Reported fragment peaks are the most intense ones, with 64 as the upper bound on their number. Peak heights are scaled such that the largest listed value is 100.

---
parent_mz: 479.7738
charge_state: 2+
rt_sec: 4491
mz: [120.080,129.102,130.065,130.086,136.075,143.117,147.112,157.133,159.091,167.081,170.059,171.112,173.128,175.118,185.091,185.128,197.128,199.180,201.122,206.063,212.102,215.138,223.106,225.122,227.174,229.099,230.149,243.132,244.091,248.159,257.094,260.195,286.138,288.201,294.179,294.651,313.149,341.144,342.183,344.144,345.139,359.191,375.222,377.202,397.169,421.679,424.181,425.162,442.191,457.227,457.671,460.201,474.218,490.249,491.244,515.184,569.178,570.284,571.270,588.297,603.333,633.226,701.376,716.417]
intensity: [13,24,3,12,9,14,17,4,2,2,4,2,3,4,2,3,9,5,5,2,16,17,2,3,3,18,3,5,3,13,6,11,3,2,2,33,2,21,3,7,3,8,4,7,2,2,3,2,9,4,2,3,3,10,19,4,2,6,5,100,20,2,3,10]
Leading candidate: ELILDDLK, 0.99
PTMs: none; Calculated mass: 957.5383 Da; Error: -5.4 ppm; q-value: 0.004; Source protein: Xin actin-binding repeat-containing protein 2 (Xirp2, Q4U4S6); Residues: 1688-1695; Order taken from the database: E1-L2
Peak labels: 147.112 -> y1, 260.195 -> y2, 375.222 -> y3, 490.249 -> y4, 603.333 -> y5, 716.417 -> y6, 243.132 -> b2, 129.102 -> y1-H2O, 130.086 -> y1-NH3, 225.122 -> b2-H2O, 215.138 -> a2, 344.144 -> internal-LDD, 457.227 -> internal-ILDD

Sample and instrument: Sample from Mus musculus. Digestion enzyme: trypsin. Which instrument and fragmentation? Q Exactive HF and HCD.